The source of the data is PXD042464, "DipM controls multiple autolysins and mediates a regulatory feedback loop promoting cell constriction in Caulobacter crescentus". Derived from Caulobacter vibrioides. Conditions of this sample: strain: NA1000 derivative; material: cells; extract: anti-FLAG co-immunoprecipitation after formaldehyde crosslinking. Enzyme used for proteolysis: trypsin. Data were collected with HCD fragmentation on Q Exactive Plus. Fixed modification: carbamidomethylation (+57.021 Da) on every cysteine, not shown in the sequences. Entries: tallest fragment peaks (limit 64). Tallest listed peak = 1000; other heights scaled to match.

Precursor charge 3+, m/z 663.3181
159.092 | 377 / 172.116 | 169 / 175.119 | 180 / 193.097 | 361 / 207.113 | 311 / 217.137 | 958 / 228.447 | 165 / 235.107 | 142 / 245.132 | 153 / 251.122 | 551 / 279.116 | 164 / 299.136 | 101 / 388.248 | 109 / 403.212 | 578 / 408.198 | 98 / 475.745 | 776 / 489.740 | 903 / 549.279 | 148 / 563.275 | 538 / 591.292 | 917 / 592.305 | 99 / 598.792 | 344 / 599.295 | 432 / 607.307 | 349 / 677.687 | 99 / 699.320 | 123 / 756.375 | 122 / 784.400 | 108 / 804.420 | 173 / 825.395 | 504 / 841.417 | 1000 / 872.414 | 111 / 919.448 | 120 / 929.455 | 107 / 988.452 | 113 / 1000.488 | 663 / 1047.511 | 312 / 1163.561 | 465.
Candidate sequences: {"MLYALHEAAYYASTPMR": "secure, 99%"}
PTMs: none
Formula: C90H134N22O25S2
Monoisotopic mass: 1986.9332 Da
Mass error: -0.4 ppm
Cleavages seen: 9 of 16
From protein: Poly(3-hydroxyalkanoate) depolymerase (CCNA_00250, A0A0H3C4T8)
Protein positions: 1-17
Species: Caulobacter vibrioides
Measured neutral mass: 1986.932 Da
Residues whose order the peaks leave open: M1-L2, A4-L5, H6-A8, Y11-A12, S13-T14, P15-M16
Matched peaks:
- y(1)+, 175.12
- a(2)+, 217.14
- b(2)+, 245.13
- y(3)+, 403.21
- b(3)+, 408.20
- y(5)+, 591.29
- b(5)+, 592.31
- b(12)++, 699.32
- y(7)+, 825.40
- y(15)++, 872.41
- b(8)+, 929.46
- y(8)+, 988.45
- b(9)+, 1000.49
- b(10)+, 1163.56